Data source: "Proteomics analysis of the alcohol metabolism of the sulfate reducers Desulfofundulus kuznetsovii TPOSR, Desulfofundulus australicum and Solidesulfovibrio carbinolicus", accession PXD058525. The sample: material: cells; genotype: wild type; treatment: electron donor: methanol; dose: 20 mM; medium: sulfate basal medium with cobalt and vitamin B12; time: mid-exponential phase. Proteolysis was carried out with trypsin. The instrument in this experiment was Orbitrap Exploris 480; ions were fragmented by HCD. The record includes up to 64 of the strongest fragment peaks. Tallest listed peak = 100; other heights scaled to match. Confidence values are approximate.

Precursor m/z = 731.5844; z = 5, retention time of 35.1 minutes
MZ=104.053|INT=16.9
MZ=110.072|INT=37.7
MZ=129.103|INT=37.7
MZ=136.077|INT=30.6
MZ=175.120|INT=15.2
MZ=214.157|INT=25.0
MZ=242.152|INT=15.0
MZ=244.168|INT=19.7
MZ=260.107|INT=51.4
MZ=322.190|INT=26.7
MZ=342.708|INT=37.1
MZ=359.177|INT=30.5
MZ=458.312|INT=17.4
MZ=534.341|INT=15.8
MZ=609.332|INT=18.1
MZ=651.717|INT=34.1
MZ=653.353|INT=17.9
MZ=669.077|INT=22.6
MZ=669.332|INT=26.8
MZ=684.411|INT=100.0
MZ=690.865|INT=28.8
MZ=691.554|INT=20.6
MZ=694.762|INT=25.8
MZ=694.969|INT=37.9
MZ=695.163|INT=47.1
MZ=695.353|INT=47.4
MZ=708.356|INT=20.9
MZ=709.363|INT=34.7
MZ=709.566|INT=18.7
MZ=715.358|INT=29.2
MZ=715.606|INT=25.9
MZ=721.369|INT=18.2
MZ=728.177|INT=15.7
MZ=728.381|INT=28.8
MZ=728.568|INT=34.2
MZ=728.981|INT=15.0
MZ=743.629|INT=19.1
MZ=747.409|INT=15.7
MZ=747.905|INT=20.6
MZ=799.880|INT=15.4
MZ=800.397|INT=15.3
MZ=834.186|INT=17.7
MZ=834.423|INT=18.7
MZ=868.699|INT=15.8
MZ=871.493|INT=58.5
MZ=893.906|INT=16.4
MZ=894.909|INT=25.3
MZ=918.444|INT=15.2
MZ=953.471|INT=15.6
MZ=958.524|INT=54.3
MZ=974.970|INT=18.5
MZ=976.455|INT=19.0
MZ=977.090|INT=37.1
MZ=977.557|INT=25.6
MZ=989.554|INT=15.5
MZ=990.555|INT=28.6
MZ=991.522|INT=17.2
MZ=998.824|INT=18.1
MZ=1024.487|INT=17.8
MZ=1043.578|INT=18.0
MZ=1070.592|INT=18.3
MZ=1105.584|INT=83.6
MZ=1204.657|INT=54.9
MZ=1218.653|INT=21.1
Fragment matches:
immonium M	104.053
immonium H	110.072
immonium Y	136.077
y1	175.120
b3	322.190
y6^2	342.708
y4	458.312
b5	534.341
b11^2	609.332
y6	684.411
b12^2	690.865
y30^5	694.762
parent-NH3^5	728.177
parent-NH3^5 13C	728.381
b13^2	747.409
b13^2 13C	747.905
y14^2	799.880
y17^2	974.970
y10	1070.592
Best candidate: LAHLVKPEDVDYLIVNHVEM(+15.99)DHSGELPELVAR, 0.90
Chemical formula: C162H257N43O51S; Error: +8.1 ppm; Share of listed intensity explained: 29%; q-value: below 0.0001; Protein match: MBL fold metallo-hydrolase (C3Y92_04040, A0A4P6HJ40); Precursor neutral mass: 3652.886 Da